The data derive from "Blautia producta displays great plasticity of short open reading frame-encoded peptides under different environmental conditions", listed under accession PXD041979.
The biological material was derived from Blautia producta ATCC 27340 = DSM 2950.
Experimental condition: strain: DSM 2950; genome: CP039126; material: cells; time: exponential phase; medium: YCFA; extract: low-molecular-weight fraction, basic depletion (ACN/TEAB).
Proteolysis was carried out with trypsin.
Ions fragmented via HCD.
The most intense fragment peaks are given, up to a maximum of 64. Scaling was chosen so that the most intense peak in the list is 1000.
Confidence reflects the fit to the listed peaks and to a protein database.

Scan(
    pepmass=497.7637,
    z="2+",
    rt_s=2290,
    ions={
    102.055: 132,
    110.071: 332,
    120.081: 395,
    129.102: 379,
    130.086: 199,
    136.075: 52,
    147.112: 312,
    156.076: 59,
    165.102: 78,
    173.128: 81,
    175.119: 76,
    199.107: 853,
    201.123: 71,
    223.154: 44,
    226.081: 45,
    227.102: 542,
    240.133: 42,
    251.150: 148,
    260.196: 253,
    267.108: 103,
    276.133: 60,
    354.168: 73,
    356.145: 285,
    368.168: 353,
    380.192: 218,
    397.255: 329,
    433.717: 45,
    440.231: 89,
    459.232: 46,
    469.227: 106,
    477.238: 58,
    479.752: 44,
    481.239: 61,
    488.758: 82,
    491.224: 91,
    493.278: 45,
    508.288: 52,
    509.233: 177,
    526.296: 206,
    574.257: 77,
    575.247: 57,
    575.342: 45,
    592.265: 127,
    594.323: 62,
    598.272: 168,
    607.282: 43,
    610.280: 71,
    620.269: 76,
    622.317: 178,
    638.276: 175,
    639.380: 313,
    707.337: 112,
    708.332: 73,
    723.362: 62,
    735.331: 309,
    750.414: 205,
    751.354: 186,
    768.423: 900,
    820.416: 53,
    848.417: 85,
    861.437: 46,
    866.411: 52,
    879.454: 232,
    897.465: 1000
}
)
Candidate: PEEIEHLK
Estimated confidence: 99%
Monoisotopic mass: 993.5131 Da; Error: -0.3 ppm; Share of listed intensity explained: 76%; Backbone bonds with an ion: 7 of 7; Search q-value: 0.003; From protein: Uncharacterized protein (GXM18_15025, A0ABX6J999); Residues: 33-40; Species: Blautia producta; Observed mass: 993.513 Da; Residues the ladder does not order: none
Peaks accounted for: imm. E at 102.055, imm. H at 110.071, y1-18 at 129.102, y1-17 at 130.086, y1 at 147.112, a2 at 199.107, internal HL-28 at 223.154, b2 at 227.102, internal HL at 251.150, y2 at 260.196, internal EH at 267.108, b3 at 356.145, b6^2+ at 368.168, internal IEH at 380.192, y3 at 397.255, y7-18^2+ at 440.231, b4 at 469.227, precursor-18^2+ at 488.758, internal IEHL at 493.278, y4-18 at 508.288, internal EIEH at 509.233, y4 at 526.296, b5 at 598.272, y5 at 639.380, a6 at 707.337, b6 at 735.331, y6-18 at 750.414, y6 at 768.423, a7 at 820.416, b7 at 848.417, y7-18 at 879.454, y7 at 897.465